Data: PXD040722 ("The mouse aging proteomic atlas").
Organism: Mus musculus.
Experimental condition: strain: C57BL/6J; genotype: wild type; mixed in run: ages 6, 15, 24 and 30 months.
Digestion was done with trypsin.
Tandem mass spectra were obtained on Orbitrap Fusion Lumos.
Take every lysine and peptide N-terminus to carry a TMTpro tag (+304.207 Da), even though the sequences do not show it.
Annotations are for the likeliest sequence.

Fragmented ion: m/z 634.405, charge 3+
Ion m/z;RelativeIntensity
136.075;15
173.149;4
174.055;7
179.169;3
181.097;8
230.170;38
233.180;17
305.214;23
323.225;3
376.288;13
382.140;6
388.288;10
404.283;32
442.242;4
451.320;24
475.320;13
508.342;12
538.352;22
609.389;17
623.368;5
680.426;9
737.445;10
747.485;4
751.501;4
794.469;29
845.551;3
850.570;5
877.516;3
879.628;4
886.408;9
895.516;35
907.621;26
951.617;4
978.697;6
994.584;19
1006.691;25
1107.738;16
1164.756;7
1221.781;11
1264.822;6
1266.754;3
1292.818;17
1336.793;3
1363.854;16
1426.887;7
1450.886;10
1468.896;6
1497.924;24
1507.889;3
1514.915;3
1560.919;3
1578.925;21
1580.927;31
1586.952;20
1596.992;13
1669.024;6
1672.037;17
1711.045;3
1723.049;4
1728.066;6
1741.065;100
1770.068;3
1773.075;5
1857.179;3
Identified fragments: 451.32 = y1 | 538.35 = y2 | 609.39 = y3 | 680.43 = y4 | 737.45 = y5 | 794.47 = y6 | 895.52 = y7 | 994.58 = y8 | 1426.89 = y9 | 1497.92 = y10 | 404.28 = b1 | 475.32 = b2 | 907.62 = b3 | 1006.69 = b4 | 1107.74 = b5 | 1164.76 = b6 | 1221.78 = b7 | 1292.82 = b8 | 1363.85 = b9 | 1450.89 = b10 | 376.29 = a1 | 879.63 = a3 | 978.70 = a4 | 1264.82 = a8 | 305.21 = cleaved tag
Top candidate: VAKVTGGAASK
Match confidence: secure
Chemical formula: C66[13C]21H152N16[15N]6O23
Explained intensity: 50%
Backbone bonds with an ion: 10 of 10
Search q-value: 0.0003
Protein match: Large ribosomal subunit protein uL29 (Rpl35, Q6ZWV7)
Residues: 33-43
Organism: Mus musculus
Order not shown by the fragments: none